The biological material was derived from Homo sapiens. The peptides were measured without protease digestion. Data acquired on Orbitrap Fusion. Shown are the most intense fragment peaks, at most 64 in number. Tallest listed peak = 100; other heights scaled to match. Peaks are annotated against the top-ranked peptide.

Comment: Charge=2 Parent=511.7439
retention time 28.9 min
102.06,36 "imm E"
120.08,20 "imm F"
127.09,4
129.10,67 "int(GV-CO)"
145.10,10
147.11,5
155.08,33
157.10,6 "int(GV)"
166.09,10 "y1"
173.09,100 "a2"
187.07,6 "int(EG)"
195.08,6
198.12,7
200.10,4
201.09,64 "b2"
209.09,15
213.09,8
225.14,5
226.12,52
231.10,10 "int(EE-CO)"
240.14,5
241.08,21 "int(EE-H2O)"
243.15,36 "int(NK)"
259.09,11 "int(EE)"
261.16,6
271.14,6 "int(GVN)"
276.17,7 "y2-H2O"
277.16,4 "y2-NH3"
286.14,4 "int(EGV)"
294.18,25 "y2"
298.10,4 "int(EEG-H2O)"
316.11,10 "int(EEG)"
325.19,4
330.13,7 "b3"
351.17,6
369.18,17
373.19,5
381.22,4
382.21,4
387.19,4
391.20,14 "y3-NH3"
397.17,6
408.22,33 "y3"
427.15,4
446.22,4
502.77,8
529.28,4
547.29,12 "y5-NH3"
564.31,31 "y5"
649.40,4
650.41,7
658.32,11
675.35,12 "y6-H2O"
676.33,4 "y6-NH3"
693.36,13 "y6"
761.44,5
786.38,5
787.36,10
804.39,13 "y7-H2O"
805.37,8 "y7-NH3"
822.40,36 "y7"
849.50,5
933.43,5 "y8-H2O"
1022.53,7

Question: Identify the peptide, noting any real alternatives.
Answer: AEEEGVNKF
Estimated confidence: very high

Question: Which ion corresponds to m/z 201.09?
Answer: At m/z 201.09: b2, corresponding to the first 2 residues (AE), charge 1+.

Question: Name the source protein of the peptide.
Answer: Protein phosphatase 1 regulatory subunit 15A (PPP1R15A, O75807), residues 169 to 177.

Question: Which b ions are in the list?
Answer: b2 and b3.